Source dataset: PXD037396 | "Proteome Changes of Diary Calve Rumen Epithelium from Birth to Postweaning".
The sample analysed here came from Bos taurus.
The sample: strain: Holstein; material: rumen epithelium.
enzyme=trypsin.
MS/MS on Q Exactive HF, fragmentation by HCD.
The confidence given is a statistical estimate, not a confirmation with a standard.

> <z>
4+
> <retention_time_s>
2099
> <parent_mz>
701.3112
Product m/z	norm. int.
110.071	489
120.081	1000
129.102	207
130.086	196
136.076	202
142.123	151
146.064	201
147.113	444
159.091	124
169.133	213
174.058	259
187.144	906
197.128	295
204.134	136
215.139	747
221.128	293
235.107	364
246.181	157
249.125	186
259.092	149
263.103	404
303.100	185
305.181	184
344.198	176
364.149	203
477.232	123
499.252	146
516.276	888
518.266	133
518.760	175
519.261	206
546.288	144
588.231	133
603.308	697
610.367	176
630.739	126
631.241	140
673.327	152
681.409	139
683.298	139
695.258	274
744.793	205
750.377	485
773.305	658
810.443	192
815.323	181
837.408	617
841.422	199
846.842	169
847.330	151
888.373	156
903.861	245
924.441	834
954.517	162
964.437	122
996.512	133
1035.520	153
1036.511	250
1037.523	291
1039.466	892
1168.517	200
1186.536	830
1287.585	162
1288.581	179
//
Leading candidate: [Acetyl]-MEEYHRPC[Carbamidomethyl]DEVGFNADEAHNIVK
Match confidence: 0.99
Modified residues: acetylation on the N-terminus and carbamidomethylation on C8 | Calculated mass: 2801.2174 Da | Mass error: -0.6 ppm | Share of listed intensity explained: 32% | Bonds covered: 15 of 22 | Observed mass: 2801.216 Da | Order not fixed by the main ion series: E3-R6, P7-D9, A15-D16, H19-N20
What each peak is:
147.113 y1
246.181 y2
610.367 y5
681.409 y6
810.443 y7
996.512 y9
174.058 b1
303.100 b2
888.373 b6
630.739 b9^2
695.258 b10^2
744.793 b11^2
773.305 b12^2
846.842 b13^2
903.861 b14^2
815.323 b20^3
129.102 y1-H2O
130.086 y1-NH3
146.064 a1
110.071 H immonium
120.081 F immonium
136.076 Y immonium
631.241 b9^2 13C
Looks chimeric with: LTFDSSFSPNTGK (2+, m/z 700.84): y2 204.134, b2 215.139, y3 305.181, b4 477.232, y5 516.276, y6 603.308, y7 750.377, y8 837.408, y9 924.441, y10 1039.466, y11 1186.536, y12 1287.585